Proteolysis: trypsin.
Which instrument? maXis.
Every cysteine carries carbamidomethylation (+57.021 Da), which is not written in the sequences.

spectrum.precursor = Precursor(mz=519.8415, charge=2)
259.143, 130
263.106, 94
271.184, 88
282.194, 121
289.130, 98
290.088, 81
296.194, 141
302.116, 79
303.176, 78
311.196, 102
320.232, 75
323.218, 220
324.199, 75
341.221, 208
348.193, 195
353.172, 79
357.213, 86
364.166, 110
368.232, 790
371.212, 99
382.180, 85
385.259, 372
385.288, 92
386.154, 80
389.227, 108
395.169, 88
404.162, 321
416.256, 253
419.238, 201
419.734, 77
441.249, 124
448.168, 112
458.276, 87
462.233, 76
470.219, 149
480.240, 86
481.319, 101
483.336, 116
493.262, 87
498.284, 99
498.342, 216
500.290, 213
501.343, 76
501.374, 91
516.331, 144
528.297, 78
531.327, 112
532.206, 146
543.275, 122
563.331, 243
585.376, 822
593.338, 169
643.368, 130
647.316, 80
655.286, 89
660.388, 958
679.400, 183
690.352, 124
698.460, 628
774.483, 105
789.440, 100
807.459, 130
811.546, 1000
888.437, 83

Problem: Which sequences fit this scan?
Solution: NILLSLPIR
Conf.: 99%
Close rivals: none

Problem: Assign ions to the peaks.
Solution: 385.259 (y3 +PIR) | 498.342 (y4 +L) | 585.376 (y5 +S) | 698.460 (y6 +L) | 811.546 (y7 +L) | 341.221 (b3 +NIL) | 368.232 (y3-NH3) | 481.319 (y4-NH3)

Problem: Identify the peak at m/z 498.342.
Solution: At m/z 498.342: y4, corresponding to the last 4 residues (LPIR), charge 1+.

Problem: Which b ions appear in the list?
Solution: b3.